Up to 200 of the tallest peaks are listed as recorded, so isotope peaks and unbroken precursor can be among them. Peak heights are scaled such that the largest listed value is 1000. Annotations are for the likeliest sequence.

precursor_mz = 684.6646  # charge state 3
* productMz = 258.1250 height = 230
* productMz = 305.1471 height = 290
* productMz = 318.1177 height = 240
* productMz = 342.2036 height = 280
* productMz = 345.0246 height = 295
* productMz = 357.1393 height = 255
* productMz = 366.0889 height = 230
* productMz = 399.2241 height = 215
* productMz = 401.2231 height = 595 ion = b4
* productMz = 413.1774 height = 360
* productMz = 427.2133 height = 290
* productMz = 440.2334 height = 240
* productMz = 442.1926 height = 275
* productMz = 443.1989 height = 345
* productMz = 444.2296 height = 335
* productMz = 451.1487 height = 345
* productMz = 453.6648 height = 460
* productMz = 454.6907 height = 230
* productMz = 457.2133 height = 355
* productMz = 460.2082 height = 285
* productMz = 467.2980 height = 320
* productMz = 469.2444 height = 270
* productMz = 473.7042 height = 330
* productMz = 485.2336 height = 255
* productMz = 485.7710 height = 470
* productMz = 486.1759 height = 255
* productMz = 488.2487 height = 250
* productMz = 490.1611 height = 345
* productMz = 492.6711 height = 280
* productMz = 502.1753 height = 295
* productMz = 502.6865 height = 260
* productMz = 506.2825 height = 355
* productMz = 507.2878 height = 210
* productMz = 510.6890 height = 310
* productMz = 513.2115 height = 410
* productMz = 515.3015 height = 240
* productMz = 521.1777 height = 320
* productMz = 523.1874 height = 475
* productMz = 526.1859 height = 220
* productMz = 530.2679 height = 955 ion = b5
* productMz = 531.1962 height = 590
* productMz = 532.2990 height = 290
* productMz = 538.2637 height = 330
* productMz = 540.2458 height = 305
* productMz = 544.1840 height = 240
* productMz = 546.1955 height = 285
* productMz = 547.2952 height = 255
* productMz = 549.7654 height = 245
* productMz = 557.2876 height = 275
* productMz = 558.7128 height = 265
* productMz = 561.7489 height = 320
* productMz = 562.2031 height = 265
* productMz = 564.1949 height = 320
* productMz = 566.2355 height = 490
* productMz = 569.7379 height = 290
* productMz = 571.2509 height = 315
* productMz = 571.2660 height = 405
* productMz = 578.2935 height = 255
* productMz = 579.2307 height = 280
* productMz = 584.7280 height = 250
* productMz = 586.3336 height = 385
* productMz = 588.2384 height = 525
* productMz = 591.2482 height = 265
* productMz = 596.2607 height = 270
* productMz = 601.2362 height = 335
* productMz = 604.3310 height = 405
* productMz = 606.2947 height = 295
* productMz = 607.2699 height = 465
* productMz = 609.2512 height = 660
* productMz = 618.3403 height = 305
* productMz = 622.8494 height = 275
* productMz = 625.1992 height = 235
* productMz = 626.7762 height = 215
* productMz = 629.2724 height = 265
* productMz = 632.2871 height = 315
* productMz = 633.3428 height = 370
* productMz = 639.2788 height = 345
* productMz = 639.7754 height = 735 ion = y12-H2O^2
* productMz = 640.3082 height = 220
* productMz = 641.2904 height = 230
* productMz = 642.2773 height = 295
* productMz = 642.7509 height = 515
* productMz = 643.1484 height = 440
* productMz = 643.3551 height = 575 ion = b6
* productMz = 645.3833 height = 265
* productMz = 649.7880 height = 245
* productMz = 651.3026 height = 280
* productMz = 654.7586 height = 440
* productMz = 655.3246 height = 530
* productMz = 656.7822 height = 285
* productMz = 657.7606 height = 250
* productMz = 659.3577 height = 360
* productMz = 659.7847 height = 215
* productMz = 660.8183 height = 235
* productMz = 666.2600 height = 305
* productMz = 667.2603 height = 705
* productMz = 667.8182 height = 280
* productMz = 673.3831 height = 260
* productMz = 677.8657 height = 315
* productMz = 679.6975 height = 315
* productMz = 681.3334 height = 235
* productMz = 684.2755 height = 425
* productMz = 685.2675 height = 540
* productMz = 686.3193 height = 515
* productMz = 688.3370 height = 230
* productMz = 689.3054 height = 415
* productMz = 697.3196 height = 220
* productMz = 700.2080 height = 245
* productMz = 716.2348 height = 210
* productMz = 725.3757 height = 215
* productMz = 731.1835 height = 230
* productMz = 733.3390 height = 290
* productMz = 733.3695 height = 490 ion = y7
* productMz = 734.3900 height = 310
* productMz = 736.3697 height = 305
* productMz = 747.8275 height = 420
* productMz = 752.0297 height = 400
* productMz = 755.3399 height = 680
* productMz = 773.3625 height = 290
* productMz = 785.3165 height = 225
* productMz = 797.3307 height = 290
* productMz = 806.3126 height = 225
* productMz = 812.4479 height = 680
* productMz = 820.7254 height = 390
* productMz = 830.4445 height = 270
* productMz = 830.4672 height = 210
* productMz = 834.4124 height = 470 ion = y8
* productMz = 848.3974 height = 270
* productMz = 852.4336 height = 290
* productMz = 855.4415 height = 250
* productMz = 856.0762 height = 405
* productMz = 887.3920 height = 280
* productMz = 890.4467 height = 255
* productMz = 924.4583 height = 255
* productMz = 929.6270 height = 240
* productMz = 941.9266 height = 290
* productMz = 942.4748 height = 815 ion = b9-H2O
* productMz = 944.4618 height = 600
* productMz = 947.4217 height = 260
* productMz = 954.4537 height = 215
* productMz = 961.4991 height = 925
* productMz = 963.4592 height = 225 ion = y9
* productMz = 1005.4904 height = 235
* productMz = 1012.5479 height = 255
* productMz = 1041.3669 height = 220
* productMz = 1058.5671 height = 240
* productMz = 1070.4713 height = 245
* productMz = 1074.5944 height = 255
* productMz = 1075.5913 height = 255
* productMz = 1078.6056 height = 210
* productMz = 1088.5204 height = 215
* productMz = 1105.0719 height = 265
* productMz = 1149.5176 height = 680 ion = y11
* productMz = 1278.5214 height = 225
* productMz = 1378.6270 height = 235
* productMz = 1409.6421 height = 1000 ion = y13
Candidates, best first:
* MGLVEIIM(+15.99)GEETSDEALAK (90%)
Share of listed intensity explained: 12% | Backbone bonds with an ion: 7 of 18 | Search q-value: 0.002 | Protein match: Multifunctional fatty acid oxidation complex subunit alpha FadJ (CCNA_00074, A0A0H3C4F3) | Location: 468-486 | Protein's organism: Caulobacter vibrioides | Order not shown by the fragments: M1-V4, I7-M8, G9-E10, S13-K19

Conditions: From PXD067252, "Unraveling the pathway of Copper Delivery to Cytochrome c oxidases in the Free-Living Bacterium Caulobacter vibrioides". This one is from Caulobacter vibrioides NA1000. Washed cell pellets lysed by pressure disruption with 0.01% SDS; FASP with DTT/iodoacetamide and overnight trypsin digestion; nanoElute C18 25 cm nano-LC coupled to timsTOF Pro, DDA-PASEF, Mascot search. Experimental condition: strain: NA1000; material: whole cells. The peptides result from digestion with trypsin. Data acquired on timsTOF Pro.